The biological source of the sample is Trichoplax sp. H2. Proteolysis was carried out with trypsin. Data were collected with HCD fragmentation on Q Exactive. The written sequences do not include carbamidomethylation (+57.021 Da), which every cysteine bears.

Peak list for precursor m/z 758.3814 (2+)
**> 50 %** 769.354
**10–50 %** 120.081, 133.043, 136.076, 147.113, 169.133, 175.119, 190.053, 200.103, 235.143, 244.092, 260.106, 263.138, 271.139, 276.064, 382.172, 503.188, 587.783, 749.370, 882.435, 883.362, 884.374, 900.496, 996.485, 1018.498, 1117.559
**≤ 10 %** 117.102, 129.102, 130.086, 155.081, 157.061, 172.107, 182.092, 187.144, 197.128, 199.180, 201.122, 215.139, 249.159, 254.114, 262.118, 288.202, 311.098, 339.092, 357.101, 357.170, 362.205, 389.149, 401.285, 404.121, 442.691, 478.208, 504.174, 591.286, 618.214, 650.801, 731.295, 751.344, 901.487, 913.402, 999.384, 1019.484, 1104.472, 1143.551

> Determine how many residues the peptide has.
A total of 13 residues.

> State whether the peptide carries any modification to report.
None.

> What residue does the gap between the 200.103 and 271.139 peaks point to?
The step is 71.036; alanine (A) has residue mass 71.037 and matches it.

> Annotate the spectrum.
172.107 → a2
175.119 → y1
182.092 → b2-18
200.103 → b2
254.114 → b3-17
271.139 → b3
288.202 → y2
382.172 → b4-17
401.285 → y3
749.370 → p-18^2
1018.498 → y8
1117.559 → y9

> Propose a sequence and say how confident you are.
QAAQVNSWDDIIR 99%

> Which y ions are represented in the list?
y1, y2, y3, y8 and y9.

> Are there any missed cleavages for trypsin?
The peptide contains none.